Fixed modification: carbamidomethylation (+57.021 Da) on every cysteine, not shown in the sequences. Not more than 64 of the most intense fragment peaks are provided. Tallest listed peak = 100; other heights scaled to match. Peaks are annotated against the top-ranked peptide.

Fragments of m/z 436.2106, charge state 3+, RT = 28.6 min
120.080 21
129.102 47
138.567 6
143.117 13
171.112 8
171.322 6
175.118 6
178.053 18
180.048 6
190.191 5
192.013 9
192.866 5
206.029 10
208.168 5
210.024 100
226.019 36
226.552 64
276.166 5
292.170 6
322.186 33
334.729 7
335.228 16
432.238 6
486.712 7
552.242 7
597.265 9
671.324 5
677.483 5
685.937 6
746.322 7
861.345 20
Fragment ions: 120.080 is imm(F), 143.117 is a2, 171.112 is b2, 175.118 is y1, 322.186 is y2, 486.712 is y8-NH3^2, 552.242 is y4, 597.265 is y10^2, 746.322 is y6, 861.345 is y7
Call: LGFKDGHDDFR 0.99
Modified residues: none | Elemental formula: C58H83N17O18 | Calculated mass: 1305.6102 Da | Precursor mass error: -0.2 ppm | Intensity explained: 26% | Cleavages seen: 7 of 10 | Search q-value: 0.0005 | Precursor neutral mass: 1305.610 Da

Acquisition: The analysed material came from Fervidobacterium changbaicum. Conditions of this sample: strain: CBS-1; genome: CP026721. Digested with trypsin. Measurements were performed with Orbitrap Exploris 480 as the instrument.